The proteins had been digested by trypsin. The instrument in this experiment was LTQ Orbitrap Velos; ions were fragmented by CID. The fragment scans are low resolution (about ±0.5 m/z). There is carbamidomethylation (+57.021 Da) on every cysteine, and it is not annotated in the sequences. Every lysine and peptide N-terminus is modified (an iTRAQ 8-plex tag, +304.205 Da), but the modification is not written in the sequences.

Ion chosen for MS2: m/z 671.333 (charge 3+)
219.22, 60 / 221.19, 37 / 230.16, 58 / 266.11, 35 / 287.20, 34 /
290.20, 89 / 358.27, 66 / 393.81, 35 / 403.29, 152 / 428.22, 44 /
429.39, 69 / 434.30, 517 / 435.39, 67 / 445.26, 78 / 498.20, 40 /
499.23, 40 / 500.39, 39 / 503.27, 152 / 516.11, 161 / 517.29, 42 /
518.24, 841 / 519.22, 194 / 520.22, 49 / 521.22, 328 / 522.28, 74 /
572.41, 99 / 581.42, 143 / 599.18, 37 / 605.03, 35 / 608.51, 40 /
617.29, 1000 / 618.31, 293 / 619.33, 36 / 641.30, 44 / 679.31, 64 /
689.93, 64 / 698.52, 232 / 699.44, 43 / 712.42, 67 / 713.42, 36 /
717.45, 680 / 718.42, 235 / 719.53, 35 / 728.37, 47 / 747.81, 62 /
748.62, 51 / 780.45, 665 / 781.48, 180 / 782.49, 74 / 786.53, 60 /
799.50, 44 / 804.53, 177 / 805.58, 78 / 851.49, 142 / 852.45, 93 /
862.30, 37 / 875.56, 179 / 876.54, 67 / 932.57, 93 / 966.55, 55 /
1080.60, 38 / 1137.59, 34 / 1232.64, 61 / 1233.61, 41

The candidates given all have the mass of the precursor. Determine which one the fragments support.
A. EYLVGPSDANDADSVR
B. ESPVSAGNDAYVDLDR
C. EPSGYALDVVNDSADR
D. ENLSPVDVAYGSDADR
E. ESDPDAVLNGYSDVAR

Option B: ESPVSAGNDAYVDLDR. Matched b and y ions by option: 1 for A, 17 for B, 5 for C, 3 for D and 4 for E.

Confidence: 99%
Annotation:
- 290.20: y2 +DR
- 403.29: y3 +L
- 518.24: y4 +D
- 617.29: y5 +V
- 780.45: y6 +Y
- 851.49: y7 +A
- 966.55: y8 +D
- 1080.60: y9 +N
- 1137.59: y10 +G
- 605.03: y11²⁺ +A
- 434.30: b1 +E
- 521.22: b2 +S
- 717.45: b4 +PV
- 804.53: b5 +S
- 875.56: b6 +A
- 932.57: b7 +G
- 581.42: b9²⁺ +ND
- 1232.64: b10 +A
- 698.52: b11²⁺ +Y
- 503.27: b2-H2O
- 786.53: b5-H2O
- 572.41: b9-H2O²⁺
- 435.39: b1 iso1
- 519.22: y4 iso1
- 522.28: b2 iso1
- 718.42: b4 iso1
- 781.48: y6 iso1
- 852.45: y7 iso1
- 876.54: b6 iso1
- 1233.61: b10 iso1